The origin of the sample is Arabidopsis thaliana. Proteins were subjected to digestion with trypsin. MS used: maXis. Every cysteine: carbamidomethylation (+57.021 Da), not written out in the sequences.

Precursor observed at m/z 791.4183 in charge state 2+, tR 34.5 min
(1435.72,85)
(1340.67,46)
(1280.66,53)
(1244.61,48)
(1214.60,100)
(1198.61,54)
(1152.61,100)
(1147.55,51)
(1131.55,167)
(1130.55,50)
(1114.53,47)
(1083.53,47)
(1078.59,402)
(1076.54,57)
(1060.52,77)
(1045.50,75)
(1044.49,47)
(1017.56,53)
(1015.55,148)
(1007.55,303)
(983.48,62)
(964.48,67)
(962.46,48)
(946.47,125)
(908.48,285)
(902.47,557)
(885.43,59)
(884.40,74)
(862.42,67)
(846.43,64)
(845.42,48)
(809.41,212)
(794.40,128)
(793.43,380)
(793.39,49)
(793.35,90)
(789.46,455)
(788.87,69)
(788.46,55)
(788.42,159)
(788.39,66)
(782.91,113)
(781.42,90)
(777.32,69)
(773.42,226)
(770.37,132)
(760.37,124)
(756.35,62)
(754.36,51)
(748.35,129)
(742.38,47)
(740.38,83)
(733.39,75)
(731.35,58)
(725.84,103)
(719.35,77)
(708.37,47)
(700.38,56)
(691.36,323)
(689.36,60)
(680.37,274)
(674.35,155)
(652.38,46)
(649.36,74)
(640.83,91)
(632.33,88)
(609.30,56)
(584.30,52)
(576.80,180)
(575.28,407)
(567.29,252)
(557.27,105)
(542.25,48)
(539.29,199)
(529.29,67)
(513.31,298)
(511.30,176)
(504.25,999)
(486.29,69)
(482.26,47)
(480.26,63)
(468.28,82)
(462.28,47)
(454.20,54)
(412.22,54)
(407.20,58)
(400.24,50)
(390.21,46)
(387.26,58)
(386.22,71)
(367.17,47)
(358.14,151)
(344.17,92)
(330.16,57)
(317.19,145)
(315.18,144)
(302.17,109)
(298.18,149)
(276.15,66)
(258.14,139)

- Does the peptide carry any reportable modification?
  No, none to report.

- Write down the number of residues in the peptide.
  It contains 14 residues.

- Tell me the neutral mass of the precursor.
  With 1.00728 as the proton mass, (m/z − 1.00728) × 2 = 1580.822 Da.

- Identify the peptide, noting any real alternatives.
  SITQHIEVVAPMEK
Match confidence: 99%

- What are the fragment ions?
  y4 504.25 | y8 902.47 | y5 575.28 | b10 1078.59 | y12²⁺ 691.36 | b9 1007.55 | b8 908.48 | b6 680.37 | b5 567.29 | y7 773.42 | b7 809.41 | a5 539.29 | y10²⁺ 576.80 | y6 674.35 | PME internal 358.14 | y9 1015.55 | y2-H2O 258.14 | parent-NH3²⁺ 782.91 | b3 302.17 | y5-H2O 557.27 | y10 1152.61 | y11²⁺ 640.83 | a7 781.42 | y11-NH3²⁺ 632.33 | b13 1435.72 | y2 276.15 | y8-NH3 885.43 | b4-H2O 412.22 | y11 1280.66 | TQH internal 367.17 | a6 652.38

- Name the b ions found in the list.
  b3, b5, b6, b7, b8, b9, b10 and b13.

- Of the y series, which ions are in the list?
  y2, y4, y5, y6, y7, y8, y9, y10, y11 and y12.